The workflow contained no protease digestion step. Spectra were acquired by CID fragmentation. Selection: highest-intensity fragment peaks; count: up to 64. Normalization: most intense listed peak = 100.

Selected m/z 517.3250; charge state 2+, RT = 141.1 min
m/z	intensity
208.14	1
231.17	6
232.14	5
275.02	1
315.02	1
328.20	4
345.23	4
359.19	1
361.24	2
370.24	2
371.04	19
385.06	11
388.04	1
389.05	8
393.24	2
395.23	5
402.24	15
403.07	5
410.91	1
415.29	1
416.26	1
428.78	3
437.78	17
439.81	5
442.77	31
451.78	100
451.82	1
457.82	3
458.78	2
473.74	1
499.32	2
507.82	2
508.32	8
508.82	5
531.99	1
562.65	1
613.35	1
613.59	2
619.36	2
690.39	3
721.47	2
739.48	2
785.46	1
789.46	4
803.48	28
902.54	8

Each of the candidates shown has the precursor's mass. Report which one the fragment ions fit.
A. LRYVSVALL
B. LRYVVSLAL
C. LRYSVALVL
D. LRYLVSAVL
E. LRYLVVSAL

C.

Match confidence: very likely
Fragment ions:
* 451.78 = b8^2+
* 442.77 = b8-H2O^2+
* 803.48 = b7
* 402.24 = b7^2+
* 508.32 = precursor-H2O^2+
* 902.54 = b8
* 231.17 = y2
* 690.39 = b6
* 619.36 = b5
* 393.24 = b7-H2O^2+
* 785.46 = b7-H2O
* 415.29 = y4